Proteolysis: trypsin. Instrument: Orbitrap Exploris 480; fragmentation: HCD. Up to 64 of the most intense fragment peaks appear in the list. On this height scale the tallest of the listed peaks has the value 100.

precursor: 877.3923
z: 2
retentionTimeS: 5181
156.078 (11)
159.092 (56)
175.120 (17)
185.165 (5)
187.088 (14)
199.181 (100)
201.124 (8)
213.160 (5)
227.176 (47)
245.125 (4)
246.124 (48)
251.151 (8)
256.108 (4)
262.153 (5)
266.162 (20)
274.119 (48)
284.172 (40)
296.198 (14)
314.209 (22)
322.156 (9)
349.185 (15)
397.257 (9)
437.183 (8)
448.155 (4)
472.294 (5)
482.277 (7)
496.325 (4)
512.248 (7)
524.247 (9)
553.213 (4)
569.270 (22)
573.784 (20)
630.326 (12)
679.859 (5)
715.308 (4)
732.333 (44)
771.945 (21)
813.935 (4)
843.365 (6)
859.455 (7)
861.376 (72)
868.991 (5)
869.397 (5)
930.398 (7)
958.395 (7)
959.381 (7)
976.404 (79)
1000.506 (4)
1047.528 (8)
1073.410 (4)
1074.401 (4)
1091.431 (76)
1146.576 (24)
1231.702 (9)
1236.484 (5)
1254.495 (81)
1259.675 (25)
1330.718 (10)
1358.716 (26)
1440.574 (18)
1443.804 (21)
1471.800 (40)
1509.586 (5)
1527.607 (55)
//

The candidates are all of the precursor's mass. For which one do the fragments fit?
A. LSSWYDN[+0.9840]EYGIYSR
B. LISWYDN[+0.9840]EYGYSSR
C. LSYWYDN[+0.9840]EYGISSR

B, which is LISWYDN[+0.9840]EYGYSSR. Matches among the b and y ions: 3 for A, 14 for B and 4 for C.

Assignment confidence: very strong, 99%
Fragment annotation: a2 = 199.18, y10 = 1254.50, y8 = 976.40, y9 = 1091.43, y7 = 861.38, Imm-W = 159.09, y12 = 1527.61, internal-SW-CO = 246.12, internal-SW = 274.12, b2 = 227.18, y6 = 732.33, b3 = 314.21, y5 = 569.27, y11 = 1440.57, y1 = 175.12, y3 = 349.19, b3-H2O = 296.20, internal-SWY = 437.18, internal-IS = 201.12, y4 = 512.25, b4-H2O = 482.28, y8-NH3 = 959.38, y8-H2O = 958.40, y7-H2O = 843.37, y2 = 262.15, y12-H2O = 1509.59, y10-H2O = 1236.48, internal-SW-H2O = 256.11, y9-NH3 = 1074.40, y6-NH3 = 715.31, y2-NH3 = 245.13